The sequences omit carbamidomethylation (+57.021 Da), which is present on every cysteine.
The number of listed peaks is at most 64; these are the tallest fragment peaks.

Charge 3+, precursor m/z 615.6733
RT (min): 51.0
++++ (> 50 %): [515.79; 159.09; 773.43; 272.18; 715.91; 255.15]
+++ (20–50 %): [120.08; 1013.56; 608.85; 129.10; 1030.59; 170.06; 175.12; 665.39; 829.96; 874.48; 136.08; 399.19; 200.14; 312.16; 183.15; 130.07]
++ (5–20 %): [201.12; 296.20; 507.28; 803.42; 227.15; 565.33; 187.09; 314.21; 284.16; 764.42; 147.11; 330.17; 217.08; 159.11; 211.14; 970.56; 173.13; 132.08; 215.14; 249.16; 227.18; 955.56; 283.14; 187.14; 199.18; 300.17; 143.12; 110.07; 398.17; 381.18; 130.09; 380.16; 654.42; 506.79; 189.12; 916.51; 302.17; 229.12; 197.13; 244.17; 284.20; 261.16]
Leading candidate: WLDTLSVPLSMARISR [0.99]
Error: +0.1 ppm | Intensity explained: 59% | Precursor neutral mass: 1843.998 Da | Residues whose order the peaks leave open: P8-S15
Assigned peaks:
m/z 159.09: imm W
m/z 173.13: int. LS-CO
m/z 175.12: y1
m/z 183.15: int. PL-CO
m/z 187.14: int. TL-CO
m/z 197.13: int. VP
m/z 201.12: int. LS
m/z 211.14: int. PL
m/z 215.14: int. TL
m/z 217.08: int. DT
m/z 229.12: int. LD
m/z 272.18: a2
m/z 284.16: int. SVP
m/z 300.17: b2
m/z 302.17: int. TLS
m/z 312.16: int. LDT-H2O
m/z 330.17: int. LDT
m/z 506.79: y9-H2O 2+
m/z 507.28: y9-NH3 2+
m/z 515.79: y9 2+
m/z 565.33: y10 2+
m/z 608.85: y11 2+
m/z 665.39: y12 2+
m/z 715.91: y13 2+
m/z 764.42: y14-H2O 2+
m/z 773.43: y14 2+
m/z 803.42: y7-NH3
m/z 829.96: y15 2+
m/z 916.51: y8-NH3
m/z 1013.56: y9-NH3
m/z 1030.59: y9

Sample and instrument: Sample details: run type: standard. The method of fragmentation was HCD. These are synthetic peptides, not a digest.